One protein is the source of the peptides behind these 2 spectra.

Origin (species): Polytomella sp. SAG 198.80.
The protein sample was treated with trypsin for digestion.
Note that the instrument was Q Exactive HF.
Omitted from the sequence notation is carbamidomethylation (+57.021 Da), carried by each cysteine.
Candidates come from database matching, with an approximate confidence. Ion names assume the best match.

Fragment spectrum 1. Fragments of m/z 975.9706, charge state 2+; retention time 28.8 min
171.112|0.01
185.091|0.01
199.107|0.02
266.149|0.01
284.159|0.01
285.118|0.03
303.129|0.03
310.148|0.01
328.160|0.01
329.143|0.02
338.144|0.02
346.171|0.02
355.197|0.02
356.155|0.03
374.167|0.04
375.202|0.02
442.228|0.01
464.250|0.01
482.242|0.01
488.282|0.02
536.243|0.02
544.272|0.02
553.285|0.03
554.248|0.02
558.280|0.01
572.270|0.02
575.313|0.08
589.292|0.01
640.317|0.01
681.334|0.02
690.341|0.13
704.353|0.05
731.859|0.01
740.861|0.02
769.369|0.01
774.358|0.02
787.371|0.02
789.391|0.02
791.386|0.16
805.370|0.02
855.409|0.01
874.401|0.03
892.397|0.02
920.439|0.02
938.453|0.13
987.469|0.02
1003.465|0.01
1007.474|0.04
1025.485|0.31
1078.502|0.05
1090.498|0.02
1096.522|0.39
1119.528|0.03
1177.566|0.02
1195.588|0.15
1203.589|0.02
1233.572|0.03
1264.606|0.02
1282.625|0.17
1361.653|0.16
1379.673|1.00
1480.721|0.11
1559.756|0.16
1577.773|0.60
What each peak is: 488.282 = y(4) | 575.313 = y(5) | 704.353 = y(6) | 791.386 = y(7) | 938.453 = y(8) | 1025.485 = y(9) | 1096.522 = y(10) | 1195.588 = y(11) | 1282.625 = y(12) | 1379.673 = y(13) | 690.341 = y(13)²⁺ | 1480.721 = y(14) | 740.861 = y(14)²⁺ | 1577.773 = y(15) | 789.391 = y(15)²⁺ | 303.129 = b(4) | 374.167 = b(5) | 572.270 = b(7) | 855.409 = b(10) | 558.280 = y(5)-NH3 | 774.358 = y(7)-NH3 | 920.439 = y(8)-H2O | 1007.474 = y(9)-H2O | 1078.502 = y(10)-H2O | 589.292 = y(11)-H2O²⁺ | 1264.606 = y(12)-H2O | 1361.653 = y(13)-H2O | 681.334 = y(13)-H2O²⁺ | 731.859 = y(14)-H2O²⁺ | 1559.756 = y(15)-H2O | 285.118 = b(4)-H2O | 356.155 = b(5)-H2O | 346.171 = a(5) | 544.272 = a(7) | 171.112 = internal VA | 185.091 = internal PS | 199.107 = internal PT | 266.149 = internal PSV-H2O | 284.159 = internal PSV | 355.197 = internal PSVA | 442.228 = internal PSVAS
Proposed peptides:
1. ASSGAPTPSVASFSESLNNK 0.99

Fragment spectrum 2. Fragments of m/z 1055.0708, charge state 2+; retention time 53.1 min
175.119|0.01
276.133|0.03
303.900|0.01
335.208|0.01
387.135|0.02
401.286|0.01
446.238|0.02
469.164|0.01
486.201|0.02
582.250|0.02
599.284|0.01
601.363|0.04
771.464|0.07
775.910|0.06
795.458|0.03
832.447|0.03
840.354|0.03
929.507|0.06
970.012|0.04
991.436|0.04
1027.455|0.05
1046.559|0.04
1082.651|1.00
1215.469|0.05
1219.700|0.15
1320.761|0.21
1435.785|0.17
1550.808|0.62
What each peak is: 175.119 = y(1) | 401.286 = y(3) | 601.363 = y(5) | 771.464 = y(7) | 1082.651 = y(10) | 1219.700 = y(11) | 1320.761 = y(12) | 1435.785 = y(13) | 1550.808 = y(14) | 775.910 = y(14)²⁺ | 832.447 = y(15)²⁺ | 970.012 = y(17)²⁺ | 446.238 = b(4) | 1046.559 = parent-NH3²⁺ | 276.133 = internal FQ | 469.164 = internal N(deam)DTH
Proposed peptides:
1. AVFQLN(deam)DTHPTIAVAELLR 0.99

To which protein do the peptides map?
Alpha-1,4 glucan phosphorylase (PPAR00522_LOCUS10682, A0A7S0V133, Polytomella parva).

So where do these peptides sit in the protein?
ASSGAPTPSVASFSESLNNK (50-69), AVFQLNDTHPTIAVAELLR (366-384).

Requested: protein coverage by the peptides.
In residues: 39 of 879, or 4%.